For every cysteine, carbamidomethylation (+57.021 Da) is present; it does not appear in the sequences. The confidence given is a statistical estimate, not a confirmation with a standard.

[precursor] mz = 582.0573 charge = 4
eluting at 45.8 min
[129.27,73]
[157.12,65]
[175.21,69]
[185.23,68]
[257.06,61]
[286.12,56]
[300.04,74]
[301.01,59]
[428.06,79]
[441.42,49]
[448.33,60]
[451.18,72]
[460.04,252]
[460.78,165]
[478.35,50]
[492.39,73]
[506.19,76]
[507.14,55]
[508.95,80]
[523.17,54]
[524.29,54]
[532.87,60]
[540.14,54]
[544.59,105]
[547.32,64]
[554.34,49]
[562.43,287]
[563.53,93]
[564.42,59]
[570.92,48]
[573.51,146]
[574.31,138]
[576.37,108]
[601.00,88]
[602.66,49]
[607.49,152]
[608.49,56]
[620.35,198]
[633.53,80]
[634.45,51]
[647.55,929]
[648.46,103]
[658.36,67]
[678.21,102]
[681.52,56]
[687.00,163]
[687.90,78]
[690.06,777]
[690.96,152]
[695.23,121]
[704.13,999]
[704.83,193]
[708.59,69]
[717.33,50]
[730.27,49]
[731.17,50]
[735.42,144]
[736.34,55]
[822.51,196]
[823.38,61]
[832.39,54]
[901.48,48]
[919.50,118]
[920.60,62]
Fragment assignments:
175.21: y1+ +R
620.35: y6+
735.42: y7+ +D
919.50: y9+ +PS
562.43: b11++
647.55: b13++ +LG
704.13: b14++ +L
607.49: b19+++
695.23: y14++ or b14-H2O++
822.51: y8+ or b8-H2O+
736.34: y7+ 13C
Call: RVGTVGNRPGELGLPSDGGPAYR
Confidence: 99%
Modified residues: none | Elemental formula: C99H161N33O32 | Calculated monoisotopic mass: 2324.1985 Da | Precursor error: +0.7 ppm | Protein: Uncharacterized protein (TK0001_2736, A0A2N9APT3) | Position in protein: 152-174

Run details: The sample was sourced from Methylorubrum extorquens PA1. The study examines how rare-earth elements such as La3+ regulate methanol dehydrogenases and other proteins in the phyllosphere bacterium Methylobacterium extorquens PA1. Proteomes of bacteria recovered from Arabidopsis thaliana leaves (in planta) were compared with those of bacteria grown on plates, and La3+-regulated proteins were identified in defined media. Digestion enzyme: trypsin. Acquired on Orbitrap Fusion with HCD. Fragment m/z values are accurate only to about 0.5.